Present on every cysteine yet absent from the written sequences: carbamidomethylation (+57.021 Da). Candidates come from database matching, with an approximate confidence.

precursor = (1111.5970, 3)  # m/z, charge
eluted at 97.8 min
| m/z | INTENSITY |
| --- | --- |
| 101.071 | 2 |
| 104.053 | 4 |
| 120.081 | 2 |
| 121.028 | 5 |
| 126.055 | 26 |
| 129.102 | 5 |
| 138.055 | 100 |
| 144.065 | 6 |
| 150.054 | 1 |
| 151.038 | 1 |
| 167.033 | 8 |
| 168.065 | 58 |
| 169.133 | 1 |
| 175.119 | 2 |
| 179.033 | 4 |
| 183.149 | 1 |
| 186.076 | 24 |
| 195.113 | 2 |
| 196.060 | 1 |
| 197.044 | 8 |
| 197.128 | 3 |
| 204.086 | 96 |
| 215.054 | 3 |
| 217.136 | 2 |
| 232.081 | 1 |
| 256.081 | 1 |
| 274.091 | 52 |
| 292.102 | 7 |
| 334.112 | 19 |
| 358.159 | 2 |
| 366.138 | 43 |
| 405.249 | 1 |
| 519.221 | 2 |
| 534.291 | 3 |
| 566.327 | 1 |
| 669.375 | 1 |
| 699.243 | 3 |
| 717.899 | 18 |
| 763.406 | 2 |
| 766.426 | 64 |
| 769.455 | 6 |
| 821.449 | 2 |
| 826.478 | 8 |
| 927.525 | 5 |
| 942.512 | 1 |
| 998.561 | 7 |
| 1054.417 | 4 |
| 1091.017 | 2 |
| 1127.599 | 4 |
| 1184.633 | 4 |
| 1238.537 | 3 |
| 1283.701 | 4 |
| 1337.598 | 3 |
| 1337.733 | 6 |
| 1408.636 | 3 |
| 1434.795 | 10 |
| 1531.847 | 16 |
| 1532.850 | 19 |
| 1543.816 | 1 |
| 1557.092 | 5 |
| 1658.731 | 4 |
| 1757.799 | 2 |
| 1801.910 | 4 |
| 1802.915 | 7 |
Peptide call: LKELTLEDLEVTGTMQPPPLEATGPPLSSLR
Estimated probability: 90%
PTMs: none; Molecular formula: C147H246N36O49S; Calculated monoisotopic mass: 3331.7585 Da; Mass error: +3.2 ppm; Protein match: Monocyte differentiation antigen CD14 (CD14, Q9TTT3); Position in protein: 115-145; Residues whose order the peaks leave open: L1-D8, L9-E10, T12-Q16, P19-L20, P25-L30
Assignments: 175.119 is y1, 769.455 is y7, 826.478 is y8, 927.525 is y9, 998.561 is y10, 1127.599 is y11, 1337.733 is y13, 669.375 is y13²⁺, 1434.795 is y14, 717.899 is y14²⁺, 1531.847 is y15, 766.426 is y15²⁺, 942.512 is b8, 1184.633 is b10, 1283.701 is b11, 1801.910 is b16, 821.449 is y16-H2O²⁺, 763.406 is b14-NH3²⁺, 358.159 is int LED, 405.249 is int PPPL, 534.291 is int PPPLE, 101.071 is immonium Q, 104.053 is immonium M, 1532.850 is y15 13C, 1802.915 is b16 13C

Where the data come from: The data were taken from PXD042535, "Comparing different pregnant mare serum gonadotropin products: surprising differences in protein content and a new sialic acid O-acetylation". Source species: Equus caballus. Sample details: material: pregnant mare serum gonadotropin product; product: company D. Proteolytic enzyme: trypsin. Which instrument? Q Exactive.